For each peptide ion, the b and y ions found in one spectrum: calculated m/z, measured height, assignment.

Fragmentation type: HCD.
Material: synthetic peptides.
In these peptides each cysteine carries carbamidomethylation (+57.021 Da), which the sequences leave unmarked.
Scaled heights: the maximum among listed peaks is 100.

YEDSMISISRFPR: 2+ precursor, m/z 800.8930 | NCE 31
mass=175.119 | y=20.8 | assignment=y1
mass=272.172 | y=9.8 | assignment=y2
mass=293.113 | y=9.6 | assignment=b2
mass=408.140 | y=5.6 | assignment=b3
mass=419.240 | y=3.9 | assignment=y3
mass=495.172 | y=4.2 | assignment=b4
mass=597.327 | y=100.0 | assignment=y10^2+
mass=654.840 | y=32.7 | assignment=y11^2+
mass=719.361 | y=4.0 | assignment=y12^2+

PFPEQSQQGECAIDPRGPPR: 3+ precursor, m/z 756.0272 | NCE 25
mass=175.119 | y=0.9 | assignment=y1
mass=245.128 | y=30.4 | assignment=b2
mass=340.204 | y=100.0 | assignment=y6^2+
mass=397.717 | y=1.5 | assignment=y7^2+
mass=426.246 | y=1.7 | assignment=y4
mass=471.224 | y=1.9 | assignment=b4
mass=489.778 | y=1.2 | assignment=y9^2+
mass=569.793 | y=4.2 | assignment=y10^2+
mass=599.282 | y=3.4 | assignment=b5
mass=634.314 | y=1.3 | assignment=y11^2+
mass=662.825 | y=10.5 | assignment=y12^2+
mass=679.400 | y=23.2 | assignment=y6
mass=686.314 | y=1.5 | assignment=b6
mass=726.854 | y=7.5 | assignment=y13^2+
mass=790.884 | y=4.1 | assignment=y14^2+
mass=814.373 | y=1.3 | assignment=b7
mass=834.400 | y=14.4 | assignment=y15^2+
mass=898.429 | y=10.6 | assignment=y16^2+
mass=962.950 | y=4.9 | assignment=y17^2+
mass=1011.477 | y=79.2 | assignment=y18^2+
mass=1085.011 | y=2.9 | assignment=y19^2+
mass=1587.674 | y=9.1 | assignment=b14

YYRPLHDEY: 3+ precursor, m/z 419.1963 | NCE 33
mass=182.081 | y=100.0 | assignment=y1
mass=242.121 | y=3.0 | assignment=b3^2+
mass=327.134 | y=2.6 | assignment=b2
mass=347.190 | y=2.3 | assignment=b5^2+
mass=415.719 | y=33.3 | assignment=b6^2+
mass=465.227 | y=23.0 | assignment=y7^2+
mass=473.233 | y=78.9 | assignment=b7^2+
mass=483.235 | y=23.4 | assignment=b3
mass=537.754 | y=24.7 | assignment=b8^2+
mass=546.759 | y=29.0 | assignment=y8^2+
mass=563.210 | y=14.4 | assignment=y4
mass=580.288 | y=6.5 | assignment=b4
mass=693.372 | y=76.1 | assignment=b5
mass=773.346 | y=8.0 | assignment=y6
mass=830.431 | y=4.8 | assignment=b6
mass=929.448 | y=4.1 | assignment=y7
mass=945.458 | y=3.1 | assignment=b7

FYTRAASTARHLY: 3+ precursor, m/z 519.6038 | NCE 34
mass=182.081 | y=20.0 | assignment=y1
mass=284.648 | y=1.4 | assignment=b4^2+
mass=295.165 | y=8.5 | assignment=y2
mass=311.139 | y=4.0 | assignment=b2
mass=320.166 | y=0.9 | assignment=b5^2+
mass=330.185 | y=0.9 | assignment=y5^2+
mass=355.685 | y=1.1 | assignment=b6^2+
mass=380.709 | y=1.9 | assignment=y6^2+
mass=399.201 | y=0.8 | assignment=b7^2+
mass=424.225 | y=2.1 | assignment=y7^2+
mass=432.224 | y=5.6 | assignment=y3
mass=459.743 | y=0.8 | assignment=y8^2+
mass=495.262 | y=0.8 | assignment=y9^2+
mass=563.294 | y=65.1 | assignment=b10^2+
mass=568.288 | y=2.9 | assignment=b4
mass=573.312 | y=3.6 | assignment=y10^2+
mass=588.325 | y=6.0 | assignment=y4
mass=623.836 | y=100.0 | assignment=y11^2+
mass=631.823 | y=65.0 | assignment=b11^2+
mass=639.325 | y=2.4 | assignment=b5
mass=659.362 | y=10.9 | assignment=y5
mass=688.365 | y=15.7 | assignment=b12^2+
mass=705.368 | y=98.4 | assignment=y12^2+
mass=710.362 | y=5.6 | assignment=b6
mass=760.410 | y=6.8 | assignment=y6
mass=797.394 | y=3.4 | assignment=b7
mass=847.442 | y=7.6 | assignment=y7
mass=898.442 | y=1.2 | assignment=b8
mass=918.479 | y=2.2 | assignment=y8
mass=969.479 | y=2.4 | assignment=b9
mass=989.516 | y=3.6 | assignment=y9
mass=1125.580 | y=2.7 | assignment=b10

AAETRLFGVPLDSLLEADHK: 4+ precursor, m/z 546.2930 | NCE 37
mass=143.081 | y=42.9 | assignment=b2
mass=147.113 | y=13.6 | assignment=y1
mass=235.622 | y=1.8 | assignment=y4^2+
mass=265.140 | y=3.6 | assignment=b5^2+
mass=272.124 | y=2.8 | assignment=b3
mass=284.172 | y=100.0 | assignment=y2
mass=321.682 | y=1.6 | assignment=b6^2+
mass=356.685 | y=6.5 | assignment=y6^2+
mass=373.172 | y=1.6 | assignment=b4
mass=399.199 | y=19.8 | assignment=y3
mass=456.743 | y=3.0 | assignment=y8^2+
mass=465.249 | y=1.4 | assignment=y13^3+
mass=470.236 | y=45.6 | assignment=y4
mass=473.261 | y=3.4 | assignment=b9^2+
mass=514.256 | y=3.9 | assignment=y9^2+
mass=514.272 | y=3.9 | assignment=y14^3+
mass=521.788 | y=4.1 | assignment=b10^2+
mass=529.273 | y=18.3 | assignment=b5
mass=570.798 | y=3.8 | assignment=y10^2+
mass=599.278 | y=71.1 | assignment=y5
mass=619.325 | y=40.3 | assignment=y11^2+
mass=642.357 | y=11.7 | assignment=b6
mass=679.353 | y=2.3 | assignment=b19^3+
mass=697.370 | y=2.0 | assignment=y13^2+
mass=704.376 | y=33.5 | assignment=y19^3+
mass=712.362 | y=77.1 | assignment=y6
mass=789.425 | y=7.2 | assignment=b7
mass=825.446 | y=15.5 | assignment=y7
mass=827.446 | y=2.7 | assignment=y15^2+
mass=846.447 | y=94.8 | assignment=b8
mass=912.479 | y=29.5 | assignment=y8
mass=945.515 | y=55.3 | assignment=b9
mass=1027.505 | y=56.0 | assignment=y9
mass=1140.589 | y=19.8 | assignment=y10
mass=1237.642 | y=9.9 | assignment=y11
mass=1270.679 | y=1.3 | assignment=b12

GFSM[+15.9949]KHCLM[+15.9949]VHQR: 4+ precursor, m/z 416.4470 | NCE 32
mass=175.119 | y=48.0 | assignment=y1
mass=205.097 | y=25.4 | assignment=b2
mass=220.622 | y=32.3 | assignment=y3^2+
mass=270.156 | y=13.4 | assignment=y4^2+
mass=303.178 | y=53.4 | assignment=y2
mass=343.674 | y=10.1 | assignment=y5^2+
mass=366.176 | y=14.5 | assignment=y8^3+
mass=400.216 | y=9.7 | assignment=y6^2+
mass=408.874 | y=17.3 | assignment=y9^3+
mass=440.236 | y=100.0 | assignment=y3
mass=457.886 | y=15.8 | assignment=y10^3+
mass=480.231 | y=31.2 | assignment=y7^2+
mass=486.897 | y=61.4 | assignment=y11^3+
mass=539.305 | y=63.6 | assignment=y4
mass=548.761 | y=74.2 | assignment=y8^2+
mass=612.808 | y=29.6 | assignment=y9^2+
mass=686.326 | y=20.3 | assignment=y10^2+
mass=686.340 | y=20.3 | assignment=y5
mass=799.424 | y=11.9 | assignment=y6
mass=959.455 | y=15.5 | assignment=y7

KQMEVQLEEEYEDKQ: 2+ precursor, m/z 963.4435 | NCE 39
mass=147.076 | y=100.0 | assignment=y1
mass=257.161 | y=47.3 | assignment=b2
mass=275.171 | y=87.3 | assignment=y2
mass=388.201 | y=19.6 | assignment=b3
mass=390.198 | y=40.4 | assignment=y3
mass=517.244 | y=31.3 | assignment=b4
mass=519.241 | y=12.2 | assignment=y4
mass=616.312 | y=34.9 | assignment=b5
mass=682.304 | y=27.6 | assignment=y5
mass=744.371 | y=17.6 | assignment=b6
mass=857.455 | y=15.1 | assignment=b7
mass=986.498 | y=11.0 | assignment=b8
mass=1182.516 | y=9.9 | assignment=y9

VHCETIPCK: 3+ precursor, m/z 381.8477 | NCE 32
mass=147.113 | y=38.4 | assignment=y1
mass=202.602 | y=15.9 | assignment=y3^2+
mass=237.135 | y=38.7 | assignment=b2
mass=307.143 | y=59.2 | assignment=y2
mass=397.165 | y=19.7 | assignment=b3
mass=404.196 | y=100.0 | assignment=y3
mass=526.208 | y=14.1 | assignment=b4
mass=627.255 | y=8.4 | assignment=b5

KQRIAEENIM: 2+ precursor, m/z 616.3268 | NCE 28
mass=150.058 | y=50.8 | assignment=y1
mass=263.142 | y=13.4 | assignment=y2
mass=363.716 | y=3.4 | assignment=b6^2+
mass=377.185 | y=1.8 | assignment=y3
mass=413.262 | y=3.1 | assignment=b3
mass=428.238 | y=7.6 | assignment=b7^2+
mass=485.259 | y=100.0 | assignment=b8^2+
mass=506.228 | y=2.2 | assignment=y4
mass=526.346 | y=2.5 | assignment=b4
mass=541.801 | y=84.9 | assignment=b9^2+
mass=597.383 | y=5.0 | assignment=b5
mass=726.426 | y=7.5 | assignment=b6
mass=855.468 | y=11.0 | assignment=b7
mass=969.511 | y=38.1 | assignment=b8
mass=975.493 | y=2.1 | assignment=y8
mass=1103.551 | y=3.4 | assignment=y9

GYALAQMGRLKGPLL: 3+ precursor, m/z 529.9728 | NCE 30
mass=132.102 | y=7.9 | assignment=y1
mass=221.092 | y=40.7 | assignment=b2
mass=245.186 | y=2.5 | assignment=y2
mass=292.129 | y=28.1 | assignment=b3
mass=342.239 | y=4.1 | assignment=y3
mass=399.260 | y=11.1 | assignment=y4
mass=405.213 | y=1.6 | assignment=b4
mass=427.285 | y=1.8 | assignment=y8^2+
mass=476.250 | y=0.7 | assignment=b5
mass=492.805 | y=2.7 | assignment=y9^2+
mass=527.355 | y=2.0 | assignment=y5
mass=556.834 | y=16.7 | assignment=y10^2+
mass=592.353 | y=79.2 | assignment=y11^2+
mass=648.895 | y=57.5 | assignment=y12^2+
mass=684.413 | y=100.0 | assignment=y13^2+
mass=984.602 | y=7.0 | assignment=y9
mass=1112.661 | y=2.4 | assignment=y10
mass=1183.698 | y=3.1 | assignment=y11

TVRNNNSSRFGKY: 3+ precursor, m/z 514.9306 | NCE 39
mass=182.081 | y=100.0 | assignment=y1
mass=201.123 | y=13.4 | assignment=b2
mass=310.176 | y=10.3 | assignment=y2
mass=471.267 | y=8.9 | assignment=b4
mass=515.263 | y=34.4 | assignment=b9^2+
mass=585.310 | y=40.0 | assignment=b5
mass=617.308 | y=30.4 | assignment=b11^2+
mass=671.834 | y=16.2 | assignment=y11^2+
mass=681.355 | y=95.3 | assignment=b12^2+
mass=699.353 | y=11.0 | assignment=b6
mass=721.368 | y=13.8 | assignment=y12^2+
mass=757.399 | y=17.0 | assignment=y6
mass=844.431 | y=17.5 | assignment=y7

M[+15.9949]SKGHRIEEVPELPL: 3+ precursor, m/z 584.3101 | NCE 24
mass=132.102 | y=0.3 | assignment=y1
mass=229.155 | y=90.1 | assignment=y2
mass=235.075 | y=0.3 | assignment=b2
mass=342.239 | y=2.9 | assignment=y3
mass=363.170 | y=0.2 | assignment=b3
mass=478.243 | y=0.2 | assignment=b8^2+
mass=542.764 | y=1.0 | assignment=b9^2+
mass=568.334 | y=0.6 | assignment=y5
mass=592.298 | y=11.4 | assignment=b10^2+
mass=640.824 | y=1.5 | assignment=b11^2+
mass=705.346 | y=35.5 | assignment=b12^2+
mass=713.351 | y=0.4 | assignment=b6
mass=761.888 | y=100.0 | assignment=b13^2+
mass=826.435 | y=0.2 | assignment=b7
mass=1084.520 | y=0.4 | assignment=b9
mass=1183.589 | y=3.8 | assignment=b10
mass=1409.684 | y=0.5 | assignment=b12